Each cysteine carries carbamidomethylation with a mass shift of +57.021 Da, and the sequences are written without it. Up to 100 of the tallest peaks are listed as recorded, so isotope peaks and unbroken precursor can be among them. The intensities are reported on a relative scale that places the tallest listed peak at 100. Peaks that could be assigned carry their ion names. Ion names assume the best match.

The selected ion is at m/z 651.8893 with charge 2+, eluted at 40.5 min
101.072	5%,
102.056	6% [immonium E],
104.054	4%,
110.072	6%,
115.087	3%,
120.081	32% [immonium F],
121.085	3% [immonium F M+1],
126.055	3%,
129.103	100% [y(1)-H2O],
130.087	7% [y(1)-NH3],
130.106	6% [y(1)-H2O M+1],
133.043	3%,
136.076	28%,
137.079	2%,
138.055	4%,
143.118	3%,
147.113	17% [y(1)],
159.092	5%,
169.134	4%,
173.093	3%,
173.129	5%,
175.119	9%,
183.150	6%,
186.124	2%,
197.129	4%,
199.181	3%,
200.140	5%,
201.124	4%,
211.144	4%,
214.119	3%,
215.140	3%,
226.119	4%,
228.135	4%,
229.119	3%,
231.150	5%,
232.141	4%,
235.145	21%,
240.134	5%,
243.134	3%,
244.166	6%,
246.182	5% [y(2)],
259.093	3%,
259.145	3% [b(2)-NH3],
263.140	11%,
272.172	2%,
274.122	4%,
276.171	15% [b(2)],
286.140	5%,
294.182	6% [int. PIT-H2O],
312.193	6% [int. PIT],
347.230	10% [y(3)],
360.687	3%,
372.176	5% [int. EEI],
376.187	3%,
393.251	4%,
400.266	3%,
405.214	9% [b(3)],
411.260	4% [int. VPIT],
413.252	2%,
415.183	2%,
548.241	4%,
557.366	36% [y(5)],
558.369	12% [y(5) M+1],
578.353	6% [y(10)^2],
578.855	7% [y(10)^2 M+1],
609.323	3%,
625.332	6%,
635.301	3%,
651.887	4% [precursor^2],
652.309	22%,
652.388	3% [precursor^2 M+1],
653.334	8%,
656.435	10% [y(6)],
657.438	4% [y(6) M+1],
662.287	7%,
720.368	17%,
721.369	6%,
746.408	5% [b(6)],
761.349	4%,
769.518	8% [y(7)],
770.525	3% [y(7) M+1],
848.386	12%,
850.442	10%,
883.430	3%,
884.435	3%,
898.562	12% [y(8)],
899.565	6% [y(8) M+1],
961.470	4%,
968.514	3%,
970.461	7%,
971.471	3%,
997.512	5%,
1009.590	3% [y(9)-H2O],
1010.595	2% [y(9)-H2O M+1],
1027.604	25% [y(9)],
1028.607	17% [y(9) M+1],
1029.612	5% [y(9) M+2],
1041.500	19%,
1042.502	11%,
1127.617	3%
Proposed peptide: FKEEIVPITVK (confidence 99%)
Share of listed intensity explained: 52%
Backbone bonds with an ion: 9 of 10
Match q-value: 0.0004
Source protein: 3-ketoacyl-CoA thiolase, mitochondrial-like (LOC116307168, A0A6P8J7X2)

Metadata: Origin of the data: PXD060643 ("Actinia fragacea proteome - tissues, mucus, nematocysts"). The sample material stems from Actinia fragacea. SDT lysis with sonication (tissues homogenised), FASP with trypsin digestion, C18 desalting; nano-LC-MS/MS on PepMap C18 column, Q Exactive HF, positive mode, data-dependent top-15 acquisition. Sample conditions: extract: SDT buffer protein extract, trypsin digest. Digestion of the proteins employed trypsin. Fragmentation by HCD; spectra measured on Q Exactive HF.